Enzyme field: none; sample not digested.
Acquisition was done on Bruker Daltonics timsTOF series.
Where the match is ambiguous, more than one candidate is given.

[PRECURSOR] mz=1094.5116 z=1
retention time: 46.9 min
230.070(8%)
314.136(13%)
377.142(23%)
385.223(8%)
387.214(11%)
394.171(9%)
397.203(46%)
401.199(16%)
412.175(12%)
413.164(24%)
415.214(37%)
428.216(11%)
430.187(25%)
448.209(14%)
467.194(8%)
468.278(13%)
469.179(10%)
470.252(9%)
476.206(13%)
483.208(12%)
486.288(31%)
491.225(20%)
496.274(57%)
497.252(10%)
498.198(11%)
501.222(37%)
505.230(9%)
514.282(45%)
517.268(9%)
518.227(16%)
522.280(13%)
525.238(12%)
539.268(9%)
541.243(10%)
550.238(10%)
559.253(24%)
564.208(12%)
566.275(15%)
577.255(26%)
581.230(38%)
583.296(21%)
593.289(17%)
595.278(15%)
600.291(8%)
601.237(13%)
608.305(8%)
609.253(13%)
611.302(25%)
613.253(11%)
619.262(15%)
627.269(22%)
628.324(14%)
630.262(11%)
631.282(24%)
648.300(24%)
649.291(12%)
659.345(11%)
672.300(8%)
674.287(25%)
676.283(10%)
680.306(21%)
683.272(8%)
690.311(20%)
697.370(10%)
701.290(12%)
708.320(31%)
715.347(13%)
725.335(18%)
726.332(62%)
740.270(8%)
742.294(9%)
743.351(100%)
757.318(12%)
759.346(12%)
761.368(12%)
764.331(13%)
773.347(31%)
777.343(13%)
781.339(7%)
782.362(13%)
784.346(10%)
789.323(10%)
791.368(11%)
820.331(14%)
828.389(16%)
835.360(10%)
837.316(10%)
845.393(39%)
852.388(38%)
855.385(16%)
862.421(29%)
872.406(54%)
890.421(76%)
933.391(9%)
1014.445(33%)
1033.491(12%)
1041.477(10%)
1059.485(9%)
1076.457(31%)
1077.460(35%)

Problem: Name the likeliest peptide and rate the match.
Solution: LEATVNDFW 99%

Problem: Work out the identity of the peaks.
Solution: b7 = 743.35, b8 = 890.42, b7-NH3 = 726.33, b5-H2O = 496.27, b8-H2O = 872.41, b4-H2O = 397.20, b5 = 514.28, y4 = 581.23, y7 = 852.39, b4 = 415.21, p-NH3 = 1077.46, a5 = 486.29, a8 = 862.42, internal TVND = 430.19, b6-NH3 = 611.30, internal NDF = 377.14, y5 = 680.31, b7-H2O = 725.34, internal EATV = 401.20, b6 = 628.32, y6-NH3 = 764.33, internal VNDF = 476.21, a7 = 715.35, y4-NH3 = 564.21, a4 = 387.21, y7-NH3 = 835.36, y3 = 467.19, y6 = 781.34

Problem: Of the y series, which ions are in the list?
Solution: y3, y4, y5, y6 and y7.

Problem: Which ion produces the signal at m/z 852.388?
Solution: mz=852.388; ion=y7; description=the last 7 residues (ATVNDFW), charge 1+

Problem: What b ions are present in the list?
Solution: b4, b5, b6, b7 and b8.

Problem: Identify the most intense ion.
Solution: The ion b7 accounts for m/z 743.351: the first 7 residues (LEATVND), charge 1+.